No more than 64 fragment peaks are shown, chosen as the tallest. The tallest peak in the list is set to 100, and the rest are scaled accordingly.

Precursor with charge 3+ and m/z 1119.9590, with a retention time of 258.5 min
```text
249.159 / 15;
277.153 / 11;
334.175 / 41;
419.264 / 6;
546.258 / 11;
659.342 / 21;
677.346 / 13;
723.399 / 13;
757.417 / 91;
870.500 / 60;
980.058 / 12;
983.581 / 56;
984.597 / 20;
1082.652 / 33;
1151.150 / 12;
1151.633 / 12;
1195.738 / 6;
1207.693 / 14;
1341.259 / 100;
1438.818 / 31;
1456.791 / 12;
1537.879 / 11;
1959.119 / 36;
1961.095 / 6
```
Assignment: YLGLTEPGIIAAEAPNPIVNELVILPDIEKR
Assignment confidence: fairly high, 90%
Elemental formula: C154H253N37O46; Theoretical neutral mass: 3356.8595 Da; Precursor mass error: -1.3 ppm; Matched intensity: 87%; Bond coverage: 13 of 30; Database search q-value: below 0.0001
Ions assigned: 757.417: y6; 870.500: y7; 983.581: y8; 1082.652: y9; 1195.738: y10; 1438.818: y12; 1537.879: y13; 1959.119: y17; 980.058: y17^2; 1151.150: y21^2; 1207.693: y22^2; 1341.259: y25^2; 277.153: b2; 334.175: b3; 677.346: b6; 659.342: b6-H2O; 249.159: a2

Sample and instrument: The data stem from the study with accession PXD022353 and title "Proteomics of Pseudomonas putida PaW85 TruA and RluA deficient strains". This one is from Pseudomonas putida KT2440. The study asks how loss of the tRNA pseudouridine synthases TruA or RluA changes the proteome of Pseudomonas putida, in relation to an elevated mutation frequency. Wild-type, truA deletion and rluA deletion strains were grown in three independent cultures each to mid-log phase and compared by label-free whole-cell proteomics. Sample details: strain: PaW85 (KT2440 isogenic); material: whole cells; genotype: rluA deletion; medium: M9 glucose + casamino acids; time: mid-log phase. For digestion, trypsin was used. The spectra were recorded on LTQ Orbitrap XL.